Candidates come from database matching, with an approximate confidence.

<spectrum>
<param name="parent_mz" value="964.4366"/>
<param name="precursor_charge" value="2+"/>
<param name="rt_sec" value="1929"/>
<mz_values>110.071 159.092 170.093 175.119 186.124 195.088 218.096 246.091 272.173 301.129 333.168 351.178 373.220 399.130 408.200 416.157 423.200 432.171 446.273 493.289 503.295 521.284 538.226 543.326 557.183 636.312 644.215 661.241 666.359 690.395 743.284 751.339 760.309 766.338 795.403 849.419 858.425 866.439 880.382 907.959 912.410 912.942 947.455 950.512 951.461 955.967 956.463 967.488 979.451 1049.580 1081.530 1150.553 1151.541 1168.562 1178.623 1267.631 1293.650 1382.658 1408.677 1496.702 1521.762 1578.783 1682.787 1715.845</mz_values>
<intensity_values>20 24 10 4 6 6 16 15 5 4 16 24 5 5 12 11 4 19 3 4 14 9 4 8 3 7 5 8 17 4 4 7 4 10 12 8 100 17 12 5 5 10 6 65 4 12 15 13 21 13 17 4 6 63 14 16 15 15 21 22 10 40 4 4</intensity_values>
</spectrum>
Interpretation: NMWNDVSNTAEYGGLTR - 0.99
Modifications: none
Molecular formula: C81H122N24O29S
Precursor error: +2.9 ppm
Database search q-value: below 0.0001
Taxon: Methanococcus maripaludis
Measured neutral mass: 1926.859 Da
Peak identities: immonium W (159.092); y1 (175.119); a2 (218.096); b2 (246.091); int. WND (416.157); b3 (432.171); y4 (446.273); y5 (503.295); b5-NH3 (644.215); b5 (661.241); y6 (666.359); b6-NH3 (743.284); b6 (760.309); y7 (795.403); y8-NH3 (849.419); y8 (866.439); y9 (967.488); y10 (1081.530); y11-H2O (1150.553); y11-NH3 (1151.541); y11 (1168.562); y12 (1267.631); y13 (1382.658); y14 (1496.702); y15 (1682.787)
Probably mixed in: NVHGLDDEVPYFGITPR, charge 2, m/z 964.98; its peaks: y2 (272.173); b3 (351.178); y3 (373.220); b4 (408.200); b5 (521.284); y5 (543.326); b6 (636.312); y6 (690.395); b7 (751.339); b8 (880.382); y8 (950.512); b9 (979.451); y9 (1049.580); y10 (1178.623); y11 (1293.650); y12 (1408.677); y13 (1521.762); y14 (1578.783); y15 (1715.845)

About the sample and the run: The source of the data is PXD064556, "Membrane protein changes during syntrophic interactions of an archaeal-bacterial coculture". Species listed for the study: Nitratidesulfovibrio vulgaris str. Hildenborough and Methanococcus maripaludis S2. Enzymatic digestion was performed using trypsin. Mass spectrometer Orbitrap Exploris 480, fragmentation HCD.